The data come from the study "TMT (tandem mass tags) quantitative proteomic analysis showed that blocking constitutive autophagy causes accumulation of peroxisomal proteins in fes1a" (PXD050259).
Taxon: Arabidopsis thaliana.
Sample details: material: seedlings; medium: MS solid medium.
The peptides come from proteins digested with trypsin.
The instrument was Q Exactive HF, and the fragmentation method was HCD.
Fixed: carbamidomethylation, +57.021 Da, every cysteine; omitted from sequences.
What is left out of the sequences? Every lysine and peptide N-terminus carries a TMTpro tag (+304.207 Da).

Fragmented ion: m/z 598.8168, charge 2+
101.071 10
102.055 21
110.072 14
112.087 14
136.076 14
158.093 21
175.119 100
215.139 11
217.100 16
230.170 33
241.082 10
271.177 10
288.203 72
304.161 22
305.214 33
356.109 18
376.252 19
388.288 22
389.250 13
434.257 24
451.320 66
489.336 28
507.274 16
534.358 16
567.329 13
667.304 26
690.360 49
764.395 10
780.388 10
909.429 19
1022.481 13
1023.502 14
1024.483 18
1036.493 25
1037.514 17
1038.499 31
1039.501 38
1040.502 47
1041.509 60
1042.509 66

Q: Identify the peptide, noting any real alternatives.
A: SDCIELR (99%)

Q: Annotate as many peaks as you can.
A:
Imm-E 102.06
Imm-R-NH3 112.09
y1-NH3 158.09
y1 175.12
y2-NH3 271.18
y2 288.20
whole tag 305.21
b2 507.27
b3 667.30
y5 690.36
b4 780.39
b5 909.43

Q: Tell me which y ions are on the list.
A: y1, y2 and y5.

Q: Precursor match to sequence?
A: The expected m/z is 598.8169, making the error -0.1 ppm.

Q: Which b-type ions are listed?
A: b2, b3, b4 and b5.